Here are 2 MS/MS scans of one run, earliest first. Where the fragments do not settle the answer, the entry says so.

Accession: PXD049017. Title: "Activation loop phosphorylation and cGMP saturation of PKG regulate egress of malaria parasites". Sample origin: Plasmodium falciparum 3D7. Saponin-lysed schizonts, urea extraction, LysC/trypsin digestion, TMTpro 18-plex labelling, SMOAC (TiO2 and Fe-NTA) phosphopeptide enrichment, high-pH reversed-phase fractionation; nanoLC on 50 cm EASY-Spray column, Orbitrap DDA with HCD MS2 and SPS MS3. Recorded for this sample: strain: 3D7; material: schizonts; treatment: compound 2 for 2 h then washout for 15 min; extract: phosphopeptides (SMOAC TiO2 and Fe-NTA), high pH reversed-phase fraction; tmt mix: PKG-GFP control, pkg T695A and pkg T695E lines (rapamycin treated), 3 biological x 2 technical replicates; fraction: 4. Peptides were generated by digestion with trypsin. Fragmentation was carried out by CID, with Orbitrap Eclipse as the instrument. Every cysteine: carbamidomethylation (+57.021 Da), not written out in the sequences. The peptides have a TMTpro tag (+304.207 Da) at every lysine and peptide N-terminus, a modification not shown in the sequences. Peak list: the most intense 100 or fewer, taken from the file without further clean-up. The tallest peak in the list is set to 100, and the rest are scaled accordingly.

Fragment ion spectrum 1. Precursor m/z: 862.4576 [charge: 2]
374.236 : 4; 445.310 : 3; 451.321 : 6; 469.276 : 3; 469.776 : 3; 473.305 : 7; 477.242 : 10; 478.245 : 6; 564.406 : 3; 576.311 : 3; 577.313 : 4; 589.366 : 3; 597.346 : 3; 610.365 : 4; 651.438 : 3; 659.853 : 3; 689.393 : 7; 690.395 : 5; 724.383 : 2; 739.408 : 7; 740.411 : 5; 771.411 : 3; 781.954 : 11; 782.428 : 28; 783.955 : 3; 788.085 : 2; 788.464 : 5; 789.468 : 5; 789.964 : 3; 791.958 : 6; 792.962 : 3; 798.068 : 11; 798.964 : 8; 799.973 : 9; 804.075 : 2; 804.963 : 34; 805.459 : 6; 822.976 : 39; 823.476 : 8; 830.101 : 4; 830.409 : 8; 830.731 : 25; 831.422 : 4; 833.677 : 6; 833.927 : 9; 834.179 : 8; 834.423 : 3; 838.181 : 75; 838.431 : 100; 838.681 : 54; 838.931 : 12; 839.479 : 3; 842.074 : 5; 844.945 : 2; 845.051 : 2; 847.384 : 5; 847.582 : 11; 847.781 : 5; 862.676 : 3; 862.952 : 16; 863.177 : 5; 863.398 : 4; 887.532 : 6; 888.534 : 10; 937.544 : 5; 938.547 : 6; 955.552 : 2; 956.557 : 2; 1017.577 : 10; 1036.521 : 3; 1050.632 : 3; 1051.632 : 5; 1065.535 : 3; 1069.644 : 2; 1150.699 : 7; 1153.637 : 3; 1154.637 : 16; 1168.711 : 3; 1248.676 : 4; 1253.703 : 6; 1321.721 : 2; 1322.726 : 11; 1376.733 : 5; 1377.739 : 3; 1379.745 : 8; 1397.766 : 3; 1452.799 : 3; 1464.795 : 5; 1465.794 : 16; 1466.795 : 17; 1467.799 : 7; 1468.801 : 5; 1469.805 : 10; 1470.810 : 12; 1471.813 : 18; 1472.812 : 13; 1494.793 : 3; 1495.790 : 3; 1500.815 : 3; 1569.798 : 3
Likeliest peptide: S[+79.9663]VHEVVLVGGSTR (0.90)
Calculated mass: 1722.8990 Da | Bonds covered: 6 of 12 | Organism: Plasmodium falciparum
Fragment assignments: y5+ = 477.242; y6+ = 576.311; y7+ = 689.393; y8+ = 788.464; y9+ = 887.532; y11+ = 1153.637; b2-H3PO4+ = 473.305; b3-H3PO4+ = 610.365; b4-H3PO4+ = 739.408; b6-H3PO4+ = 937.544; b6-H3PO4++ = 469.276; b7-H3PO4+ = 1050.632; b6-H3PO4++ isotope = 469.776; y5+ isotope = 478.245; y7+ isotope = 690.395; b4-H3PO4+ isotope = 740.411; y8+ isotope = 789.468

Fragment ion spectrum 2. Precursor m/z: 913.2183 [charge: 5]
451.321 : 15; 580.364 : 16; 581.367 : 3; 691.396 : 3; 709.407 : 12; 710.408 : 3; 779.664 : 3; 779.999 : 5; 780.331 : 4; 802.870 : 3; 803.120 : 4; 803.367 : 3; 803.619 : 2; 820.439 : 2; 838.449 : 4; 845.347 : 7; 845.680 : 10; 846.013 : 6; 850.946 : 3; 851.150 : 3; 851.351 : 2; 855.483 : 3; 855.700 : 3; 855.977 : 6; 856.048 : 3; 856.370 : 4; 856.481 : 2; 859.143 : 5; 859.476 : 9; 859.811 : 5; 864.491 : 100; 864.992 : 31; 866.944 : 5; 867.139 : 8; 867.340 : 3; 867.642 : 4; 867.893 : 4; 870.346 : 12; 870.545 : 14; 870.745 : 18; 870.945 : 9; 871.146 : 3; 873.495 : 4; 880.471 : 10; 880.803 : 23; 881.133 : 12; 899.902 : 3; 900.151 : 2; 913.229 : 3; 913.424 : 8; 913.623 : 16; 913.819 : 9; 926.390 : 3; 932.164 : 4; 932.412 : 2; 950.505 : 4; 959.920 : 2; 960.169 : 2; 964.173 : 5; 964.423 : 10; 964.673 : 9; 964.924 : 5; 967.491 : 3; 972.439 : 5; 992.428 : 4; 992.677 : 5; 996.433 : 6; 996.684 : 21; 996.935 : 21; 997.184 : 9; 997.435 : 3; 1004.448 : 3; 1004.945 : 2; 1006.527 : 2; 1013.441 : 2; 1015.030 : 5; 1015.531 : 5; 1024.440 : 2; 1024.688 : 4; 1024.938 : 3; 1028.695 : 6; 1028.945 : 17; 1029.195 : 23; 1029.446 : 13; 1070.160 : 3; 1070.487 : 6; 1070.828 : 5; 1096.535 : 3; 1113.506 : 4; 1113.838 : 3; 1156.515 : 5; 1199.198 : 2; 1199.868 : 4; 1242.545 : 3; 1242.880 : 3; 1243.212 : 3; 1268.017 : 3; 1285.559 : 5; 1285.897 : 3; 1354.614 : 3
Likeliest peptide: GEHTFNMNM[+15.9949]HNYNNNS[+79.9663]EVELKEEEEEEEK (0.45); or GEHTFNM[+15.9949]NMHNYNNNS[+79.9663]EVELKEEEEEEEK (0.40)
These differ only in where the modification sits.
Organism: Plasmodium falciparum
Fragment assignments (first sequence): y1+ = 451.321; y2+ = 580.364; y3+ = 709.407; y4+ = 838.449; y5+ = 967.491; y6+ = 1096.535; y8+ = 1354.614; y10++ = 950.505; y11++ = 1015.030; b18+++ = 845.347; b21+++ = 1070.160; b24+++ = 1199.198; y3-H2O+ = 691.396; y4-H2O+ = 820.439; y2+ isotope = 581.367; y3+ isotope = 710.408; b18+++ isotope = 845.680; b18+++ 2nd isotope = 846.013; y11++ isotope = 1015.531; b21+++ isotope = 1070.487; b21+++ 2nd isotope = 1070.828